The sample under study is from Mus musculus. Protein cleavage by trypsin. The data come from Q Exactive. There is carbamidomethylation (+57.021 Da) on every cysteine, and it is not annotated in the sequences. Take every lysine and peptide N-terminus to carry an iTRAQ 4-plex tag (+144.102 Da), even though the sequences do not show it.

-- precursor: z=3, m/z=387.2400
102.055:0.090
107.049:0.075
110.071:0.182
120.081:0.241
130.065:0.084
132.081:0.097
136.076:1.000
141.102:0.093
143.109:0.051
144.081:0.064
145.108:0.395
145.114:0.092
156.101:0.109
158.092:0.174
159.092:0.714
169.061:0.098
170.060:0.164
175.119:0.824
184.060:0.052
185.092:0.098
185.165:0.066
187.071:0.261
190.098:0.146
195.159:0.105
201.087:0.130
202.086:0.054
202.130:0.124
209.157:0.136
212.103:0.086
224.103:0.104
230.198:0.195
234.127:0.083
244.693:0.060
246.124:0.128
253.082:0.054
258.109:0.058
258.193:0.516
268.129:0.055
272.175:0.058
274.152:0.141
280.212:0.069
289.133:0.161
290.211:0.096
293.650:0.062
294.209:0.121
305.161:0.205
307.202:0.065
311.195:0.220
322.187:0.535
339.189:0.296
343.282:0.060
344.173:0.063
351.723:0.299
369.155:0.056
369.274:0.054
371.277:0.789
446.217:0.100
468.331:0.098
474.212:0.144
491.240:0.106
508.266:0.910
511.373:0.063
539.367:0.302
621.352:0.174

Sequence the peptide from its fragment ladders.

The 3+ precursor at m/z 387.2400 corresponds to a neutral mass of 1158.698 Da.

y-ion series, C-terminus onward, starting at 19.018 (water plus a proton):
y1 175.119: +156.101 = R
y2 322.187: +147.068 = F
y3 508.266: +186.079 = W
y4 621.352: +113.086 = L/I
Mass difference, last y ion to MH+: 538.35 = residues not identified by this step

b series, read from the N-terminus, starting from a proton (1.007):
b1 258.193: +257.186 = L/I with the terminal +144.10
b2 371.277: +113.084 = L/I
b3 468.331: +97.054 = P
b4 539.367: +71.036 = A

matched_peptide = IIPAIWFR; calculated_mass = 1158.704 Da. The ladders do not distinguish L from I.

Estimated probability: 99%
Annotation: 120.081 (imm F), 145.108 (tag ion), 158.092 (y_1-NH3+), 159.092 (imm W), 175.119 (y_1+), 230.198 (a_1+), 246.124 (y_3-NH3++), 258.193 (b_1+), 305.161 (y_2-NH3+), 322.187 (y_2+), 343.282 (a_2+), 371.277 (b_2+), 468.331 (b_3+), 491.240 (y_3-NH3+), 508.266 (y_3+), 511.373 (a_4+), 539.367 (b_4+), 621.352 (y_4+)